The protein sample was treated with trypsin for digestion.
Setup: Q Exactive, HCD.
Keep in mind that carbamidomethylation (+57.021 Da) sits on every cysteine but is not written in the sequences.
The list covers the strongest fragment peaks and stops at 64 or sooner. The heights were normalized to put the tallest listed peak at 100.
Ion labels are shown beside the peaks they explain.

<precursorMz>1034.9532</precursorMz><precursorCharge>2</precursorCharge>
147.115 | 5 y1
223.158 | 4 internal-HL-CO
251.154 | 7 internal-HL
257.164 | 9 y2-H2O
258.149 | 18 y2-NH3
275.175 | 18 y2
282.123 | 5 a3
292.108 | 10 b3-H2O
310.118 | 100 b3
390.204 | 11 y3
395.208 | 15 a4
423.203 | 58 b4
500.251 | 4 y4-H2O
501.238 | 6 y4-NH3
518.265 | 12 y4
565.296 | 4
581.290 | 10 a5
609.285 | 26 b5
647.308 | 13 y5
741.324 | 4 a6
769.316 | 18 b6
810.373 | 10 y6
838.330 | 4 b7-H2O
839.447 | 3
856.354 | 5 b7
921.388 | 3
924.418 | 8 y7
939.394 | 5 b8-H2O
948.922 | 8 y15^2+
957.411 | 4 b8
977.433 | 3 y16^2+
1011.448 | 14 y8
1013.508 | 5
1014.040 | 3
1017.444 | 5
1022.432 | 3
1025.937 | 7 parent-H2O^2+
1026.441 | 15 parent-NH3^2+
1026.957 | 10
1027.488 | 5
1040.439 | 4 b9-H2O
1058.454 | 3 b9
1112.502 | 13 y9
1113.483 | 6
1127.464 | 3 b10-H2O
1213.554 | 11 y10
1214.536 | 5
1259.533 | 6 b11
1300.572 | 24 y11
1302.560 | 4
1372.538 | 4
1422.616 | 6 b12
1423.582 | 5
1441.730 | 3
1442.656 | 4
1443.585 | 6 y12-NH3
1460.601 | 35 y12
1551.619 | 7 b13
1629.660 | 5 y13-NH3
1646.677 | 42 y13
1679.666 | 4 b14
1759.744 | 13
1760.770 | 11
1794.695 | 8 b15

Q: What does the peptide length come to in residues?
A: Residues: 17.

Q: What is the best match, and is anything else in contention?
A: DGHLWCSTTSNYEQDQK
Match probability: 0.99
Other possibilities: n/a

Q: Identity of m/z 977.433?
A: m/z 977.433, ion y16^2+, the last 16 residues (GHLWCSTTSNYEQDQK), charge 2+.